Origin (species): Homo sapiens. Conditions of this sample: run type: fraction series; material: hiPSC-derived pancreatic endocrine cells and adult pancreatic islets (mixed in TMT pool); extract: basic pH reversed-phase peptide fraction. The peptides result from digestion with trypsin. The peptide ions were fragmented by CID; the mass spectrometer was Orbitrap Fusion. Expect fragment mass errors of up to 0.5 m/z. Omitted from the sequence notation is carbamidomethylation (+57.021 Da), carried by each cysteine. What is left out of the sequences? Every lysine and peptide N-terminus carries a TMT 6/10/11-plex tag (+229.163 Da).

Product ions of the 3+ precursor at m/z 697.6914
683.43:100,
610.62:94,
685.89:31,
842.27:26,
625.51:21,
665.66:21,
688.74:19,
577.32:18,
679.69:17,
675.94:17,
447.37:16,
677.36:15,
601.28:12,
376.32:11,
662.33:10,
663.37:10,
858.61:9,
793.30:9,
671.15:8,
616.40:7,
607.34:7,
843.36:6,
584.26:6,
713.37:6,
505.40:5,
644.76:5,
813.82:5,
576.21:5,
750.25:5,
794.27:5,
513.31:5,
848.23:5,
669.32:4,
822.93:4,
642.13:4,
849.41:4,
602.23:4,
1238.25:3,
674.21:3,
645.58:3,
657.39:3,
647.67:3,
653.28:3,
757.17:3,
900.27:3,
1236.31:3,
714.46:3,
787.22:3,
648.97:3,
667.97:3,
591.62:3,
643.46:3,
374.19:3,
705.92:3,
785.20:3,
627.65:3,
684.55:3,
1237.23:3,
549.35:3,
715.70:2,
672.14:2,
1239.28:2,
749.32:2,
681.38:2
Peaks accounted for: [(376.32, "y1 +K"), (447.37, "y2 +A"), (576.21, "y3 +E"), (750.25, "y5 +SS"), (625.51, "y12^2+"), (513.31, "b3 +SPV"), (713.37, "b5 +AE"), (842.27, "b6 +E"), (822.93, "b16^2+"), (858.61, "b17^2+ +A"), (662.33, "b13-H2O^2+"), (714.46, "b5 isotope"), (843.36, "b6 isotope")]
Suggested sequence: SPVAEEPGGGGSSSSEAK
Conf.: probable, 90%
Chemical formula: C81[13C]8H145N21[15N]2O34; Calculated monoisotopic mass: 2090.0533 Da; Precursor mass error: -0.5 ppm; Explained intensity: 20%; Cleavages seen: 7 of 17; Protein: SH3 domain-binding protein 5-like (SH3BP5L, Q7L8J4); Position in protein: 30-47; Precursor neutral mass: 2090.052 Da; Residues whose order the peaks leave open: S1-V3, A4-E5, P7-S13